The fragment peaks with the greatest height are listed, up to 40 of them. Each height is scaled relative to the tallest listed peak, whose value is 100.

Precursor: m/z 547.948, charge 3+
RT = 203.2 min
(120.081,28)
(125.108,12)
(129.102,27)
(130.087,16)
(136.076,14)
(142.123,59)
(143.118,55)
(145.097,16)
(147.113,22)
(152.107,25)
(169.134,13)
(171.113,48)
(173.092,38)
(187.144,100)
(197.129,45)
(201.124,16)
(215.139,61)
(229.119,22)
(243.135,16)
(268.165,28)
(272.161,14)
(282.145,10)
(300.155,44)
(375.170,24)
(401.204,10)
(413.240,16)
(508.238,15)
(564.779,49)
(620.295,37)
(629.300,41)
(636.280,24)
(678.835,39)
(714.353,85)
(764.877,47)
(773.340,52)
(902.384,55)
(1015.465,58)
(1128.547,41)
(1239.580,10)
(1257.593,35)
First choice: LTAVELLEHNFC[Nethylmaleimide]K (prob. 0.99)
Mods: N-ethylmaleimide on C12; Chemical formula: C74H116N18O22S; Bond coverage: 11 of 12; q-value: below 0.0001; Protein: Mitogen-activated protein kinase kinase kinase 4 (Mekk1, Q95YH7); Taxon: Drosophila melanogaster
Assignments:
120.081	imm. F
129.102	y1-H2O
130.087	y1-NH3
143.118	int AV-CO
145.097	int TA-CO
147.113	y1
171.113	int AV
173.092	int TA
187.144	a2
197.129	b2-H2O
201.124	int VE-CO
215.139	b2
229.119	int VE
243.135	int EL
268.165	b3-H2O
272.161	int TAV
282.145	int AVE-H2O
300.155	int AVE
375.170	y2
401.204	int TAVE
413.240	int AVEL
508.238	y7++
564.779	y8++
620.295	y9-H2O++
629.300	y9++
636.280	y4
678.835	y10++
714.353	y11++
764.877	y12++
773.340	y5
902.384	y6
1015.465	y7
1128.547	y8
1239.580	y9-H2O
1257.593	y9

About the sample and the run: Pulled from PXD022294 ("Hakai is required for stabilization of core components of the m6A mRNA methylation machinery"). Source species: Drosophila melanogaster. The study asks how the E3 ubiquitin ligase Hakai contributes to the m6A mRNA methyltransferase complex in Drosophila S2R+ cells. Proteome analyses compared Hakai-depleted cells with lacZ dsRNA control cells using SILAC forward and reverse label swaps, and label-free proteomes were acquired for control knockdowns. Recorded for this sample: strain: S2R+; material: cells; genotype: control knockdown (lacZ dsRNA). Peptides were generated by digestion with trypsin. Which instrument and fragmentation? Q Exactive Plus and HCD.